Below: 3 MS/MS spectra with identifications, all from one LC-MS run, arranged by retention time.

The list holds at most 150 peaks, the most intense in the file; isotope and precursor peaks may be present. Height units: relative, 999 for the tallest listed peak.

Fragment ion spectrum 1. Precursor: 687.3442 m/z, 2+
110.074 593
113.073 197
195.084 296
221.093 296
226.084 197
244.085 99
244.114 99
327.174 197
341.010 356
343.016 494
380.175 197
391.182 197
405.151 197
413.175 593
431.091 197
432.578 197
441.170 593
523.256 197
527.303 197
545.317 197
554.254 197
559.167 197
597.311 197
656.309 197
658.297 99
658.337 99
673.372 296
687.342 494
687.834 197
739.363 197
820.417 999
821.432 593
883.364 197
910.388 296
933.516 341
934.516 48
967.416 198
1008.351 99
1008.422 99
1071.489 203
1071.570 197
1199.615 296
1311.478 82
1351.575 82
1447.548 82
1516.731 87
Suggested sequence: SSEHIFEIQQR
How sure: fairly confident
Peaks accounted for: {"820.417": "y(6)", "110.074": "imm(H)", "413.175": "a(4)", "441.170": "b(4)", "687.342": "precursor²⁺", "933.516": "y(7)", "673.372": "y(5)", "1199.615": "y(9)", "1071.489": "b(9)", "527.303": "y(4)-NH3", "554.254": "b(5)", "934.516": "y(7) 13C"}

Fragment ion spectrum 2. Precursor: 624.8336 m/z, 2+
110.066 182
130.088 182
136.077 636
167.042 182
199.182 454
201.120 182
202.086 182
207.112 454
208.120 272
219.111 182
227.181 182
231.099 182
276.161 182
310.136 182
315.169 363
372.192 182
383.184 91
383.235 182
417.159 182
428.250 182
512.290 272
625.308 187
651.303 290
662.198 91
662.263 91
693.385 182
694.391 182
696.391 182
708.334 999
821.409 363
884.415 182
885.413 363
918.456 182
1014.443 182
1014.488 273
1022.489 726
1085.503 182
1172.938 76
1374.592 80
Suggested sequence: ILSNLGFNNEK
How sure: fairly confident
Peaks accounted for: {"708.334": "y(6)", "1022.489": "y(9)", "199.182": "a(2)", "821.409": "y(7)", "651.303": "y(5)", "130.088": "y(1)-NH3", "372.192": "y(3)-H2O", "428.250": "b(4)", "1085.503": "b(10)-NH3"}

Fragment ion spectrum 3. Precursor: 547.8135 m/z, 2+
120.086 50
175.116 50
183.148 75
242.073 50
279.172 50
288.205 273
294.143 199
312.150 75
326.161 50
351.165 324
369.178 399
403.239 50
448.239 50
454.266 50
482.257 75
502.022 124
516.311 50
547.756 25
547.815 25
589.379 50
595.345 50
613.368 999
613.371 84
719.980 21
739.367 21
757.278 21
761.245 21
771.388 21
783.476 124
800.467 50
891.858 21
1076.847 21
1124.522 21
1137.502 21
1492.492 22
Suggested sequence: [Gln->pyro-Glu]-QVTGLPIDLR
How sure: confident
Peaks accounted for: {"613.368": "y(5)", "369.178": "b(4)", "351.165": "b(4)-H2O", "288.205": "y(2)", "294.143": "b(3)-H2O", "783.476": "y(7)", "312.150": "b(3)", "482.257": "b(5)", "175.116": "y(1)", "454.266": "a(5)", "516.311": "y(4)", "595.345": "y(5)-H2O", "547.815": "precursor²⁺"}

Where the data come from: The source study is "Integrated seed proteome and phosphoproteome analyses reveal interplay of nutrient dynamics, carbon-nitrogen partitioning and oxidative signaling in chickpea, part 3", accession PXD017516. organism=Cicer arietinum. The proteins had been digested by trypsin. Tandem mass spectra were obtained on TripleTOF 6600.